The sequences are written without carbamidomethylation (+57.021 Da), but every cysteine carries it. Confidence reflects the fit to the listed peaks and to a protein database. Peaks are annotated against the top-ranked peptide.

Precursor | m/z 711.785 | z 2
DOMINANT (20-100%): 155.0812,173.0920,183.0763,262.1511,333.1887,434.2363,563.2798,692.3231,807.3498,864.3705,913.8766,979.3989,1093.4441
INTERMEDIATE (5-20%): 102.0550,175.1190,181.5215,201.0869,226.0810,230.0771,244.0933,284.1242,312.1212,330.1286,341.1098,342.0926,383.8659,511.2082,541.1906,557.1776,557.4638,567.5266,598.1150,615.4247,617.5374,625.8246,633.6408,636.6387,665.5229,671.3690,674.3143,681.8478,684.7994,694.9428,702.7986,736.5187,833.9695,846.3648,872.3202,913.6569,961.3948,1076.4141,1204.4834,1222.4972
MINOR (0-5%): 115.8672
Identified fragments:
| m/z | ion |
|---|---|
| 175.1190 | y1 |
| 262.1511 | y2 |
| 333.1887 | y3 |
| 434.2363 | y4 |
| 563.2798 | y5 |
| 692.3231 | y6 |
| 807.3498 | y7 |
| 864.3705 | y8 |
| 979.3989 | y9 |
| 1093.4441 | y10 |
| 201.0869 | b2 |
| 330.1286 | b3 |
| 674.3143 | y6-H2O |
| 846.3648 | y8-H2O |
| 961.3948 | y9-H2O |
| 1076.4141 | y10-NH3 |
| 1204.4834 | y11-H2O |
| 183.0763 | b2-H2O |
| 312.1212 | b3-H2O |
| 541.1906 | b5-H2O |
| 102.0550 | a1 |
| 173.0920 | a2 |
| 226.0810 | internal EN-H2O |
| 230.0771 | internal NN(deam) |
| 244.0933 | internal EN |
Candidate: EAENN(deam)GDEETASR
Conf.: confident, 99%
Lower-ranked matches: nothing close
Monoisotopic mass: 1421.5543 Da
Share of listed intensity explained: 67%
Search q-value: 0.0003
From protein: Uncharacterized protein (KIW84_030279, A0A9D5AZ73)
Measured neutral mass: 1421.555 Da
Residues the ladder does not order: E1-A2

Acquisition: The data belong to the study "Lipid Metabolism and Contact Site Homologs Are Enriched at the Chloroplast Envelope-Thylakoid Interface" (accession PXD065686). The sample was taken from Lathyrus oleraceus. Conditions of this sample: material: chloroplast membrane fraction; extract: sucrose gradient membrane fraction, in-gel tryptic digest. Protease used: trypsin. Instrument | Orbitrap Eclipse.